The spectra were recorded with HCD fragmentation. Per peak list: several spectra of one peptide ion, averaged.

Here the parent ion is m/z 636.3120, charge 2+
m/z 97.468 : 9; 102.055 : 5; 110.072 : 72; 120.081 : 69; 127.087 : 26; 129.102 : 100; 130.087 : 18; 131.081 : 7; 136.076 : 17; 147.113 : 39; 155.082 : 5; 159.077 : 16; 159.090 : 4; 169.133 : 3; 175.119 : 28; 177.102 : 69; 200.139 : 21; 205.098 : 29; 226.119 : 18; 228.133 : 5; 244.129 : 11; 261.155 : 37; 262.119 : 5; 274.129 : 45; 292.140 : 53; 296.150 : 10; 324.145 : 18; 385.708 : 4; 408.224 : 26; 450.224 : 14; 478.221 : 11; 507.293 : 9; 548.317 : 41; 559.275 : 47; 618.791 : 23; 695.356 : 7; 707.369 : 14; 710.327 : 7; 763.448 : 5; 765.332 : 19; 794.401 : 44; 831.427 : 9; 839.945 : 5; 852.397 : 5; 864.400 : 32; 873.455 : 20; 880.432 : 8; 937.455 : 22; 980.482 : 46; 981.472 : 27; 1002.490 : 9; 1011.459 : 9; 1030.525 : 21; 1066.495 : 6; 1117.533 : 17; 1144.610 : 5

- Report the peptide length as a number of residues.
  Length: 11 residues.

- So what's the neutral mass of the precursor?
  The value is 1270.609 Da, the product of (m/z − 1.00728) and 2.

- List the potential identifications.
  GPHWSAEVFNK
Confidence: very strong, 99%
Runners-up: none

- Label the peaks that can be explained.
  102.055  immonium E
110.072  immonium H
120.081  immonium F
127.087  a2
129.102  y1-H2O
130.087  y1-NH3
131.081  SA-CO internal
147.113  y1
155.082  b2
159.077  SA internal
159.090  immonium W
244.129  y2-NH3
261.155  y2
262.119  FN internal
274.129  b3-H2O
292.140  b3
296.150  HW-CO internal
324.145  HW internal
408.224  y3
450.224  a4
478.221  b4
507.293  y4
559.275  y9++
707.369  y6
765.332  b7
794.401  y7
864.400  b8
980.482  y8
981.472  y8 isotope
1011.459  b9
1117.533  y9

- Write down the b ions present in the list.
  b2, b3, b4, b7, b8 and b9.

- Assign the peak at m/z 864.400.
  Peak at m/z 864.400, assigned b8: the first 8 residues (GPHWSAEV), charge 1+.

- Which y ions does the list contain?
  y1, y2, y3, y4, y6, y7, y8 and y9.

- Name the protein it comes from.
  Type I restriction enzyme EcoKI endonuclease subunit (hsdR, P08956), residues 950 to 960.